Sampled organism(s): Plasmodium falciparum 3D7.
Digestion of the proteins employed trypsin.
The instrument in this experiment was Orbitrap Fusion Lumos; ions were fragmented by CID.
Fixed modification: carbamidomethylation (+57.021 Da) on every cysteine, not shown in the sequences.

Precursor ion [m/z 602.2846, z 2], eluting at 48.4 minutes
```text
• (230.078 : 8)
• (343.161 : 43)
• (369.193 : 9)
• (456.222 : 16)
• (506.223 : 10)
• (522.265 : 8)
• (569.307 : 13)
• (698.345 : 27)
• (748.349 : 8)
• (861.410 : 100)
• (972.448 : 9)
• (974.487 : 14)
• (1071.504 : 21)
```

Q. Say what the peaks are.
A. y3 +HVN at 369.193 | y4 +S at 456.222 | y5 +L at 569.307 | y6 +E at 698.345 | y7 +Y at 861.410 | y8 +I at 974.487 | b2 +ND at 230.078 | b3 +I at 343.161 | b4 +Y at 506.223 | b6 +EL at 748.349 | b8 +SH at 972.448 | b9 +V at 1071.504

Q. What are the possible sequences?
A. NDIYELSHVN, probability 99%

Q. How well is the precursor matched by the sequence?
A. Expected m/z 602.2857; deviation -1.8 ppm.

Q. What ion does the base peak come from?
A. m/z: 861.410 | Ion: y7 | Description: the last 7 residues (YELSHVN), charge 1+

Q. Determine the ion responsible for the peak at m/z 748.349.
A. m/z 748.349 is labelled b6, which refers to the first 6 residues (NDIYEL), charge 1+.

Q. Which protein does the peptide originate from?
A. Rhoptry-associated protein 1 (PF3D7_1410400, Q8ILZ1), residues 450 to 459.